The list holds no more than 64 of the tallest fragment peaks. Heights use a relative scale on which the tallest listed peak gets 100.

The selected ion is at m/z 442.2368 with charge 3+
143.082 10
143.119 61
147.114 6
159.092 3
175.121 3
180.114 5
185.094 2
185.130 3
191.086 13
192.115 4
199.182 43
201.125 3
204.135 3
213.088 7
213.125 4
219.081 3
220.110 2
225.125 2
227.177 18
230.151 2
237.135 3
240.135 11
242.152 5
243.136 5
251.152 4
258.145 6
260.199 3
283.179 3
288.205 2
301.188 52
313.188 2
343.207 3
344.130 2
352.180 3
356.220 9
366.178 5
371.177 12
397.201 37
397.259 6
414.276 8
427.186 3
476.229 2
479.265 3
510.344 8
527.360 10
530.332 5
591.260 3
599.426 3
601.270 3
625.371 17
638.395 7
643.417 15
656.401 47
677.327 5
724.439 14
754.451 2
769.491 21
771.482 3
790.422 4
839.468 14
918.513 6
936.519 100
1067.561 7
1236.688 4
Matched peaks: 147.11 [y1], 260.20 [y2], 397.26 [y3], 510.34 [y4], 625.37 [y5], 313.19 [y5^2], 724.44 [y6], 839.47 [y7], 936.52 [y8], 1067.56 [y9], 258.15 [b2], 601.27 [b5], 918.51 [y8-H2O], 240.14 [b2-H2O], 371.18 [b3-H2O], 143.12 [a1], 230.15 [a2], 185.09 [internal-PD-CO], 191.09 [internal-SM-CO], 213.09 [internal-PD], 219.08 [internal-SM], 251.15 [internal-LH], 344.13 [internal-MPD], 366.18 [internal-DLH], 427.19 [internal-PDVD], 479.27 [internal-DLHL], 677.33 [internal-PDVDLH]
Suggested sequence: (cam)-ISMPDVDLHLK (favoured, 70%)

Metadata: This one is from Homo sapiens. Protease used: trypsin. Tandem mass spectra were obtained on Orbitrap Exploris 480. The peak lists were processed by MaxQuant, which moves fragments of known charge to their 1+ m/z.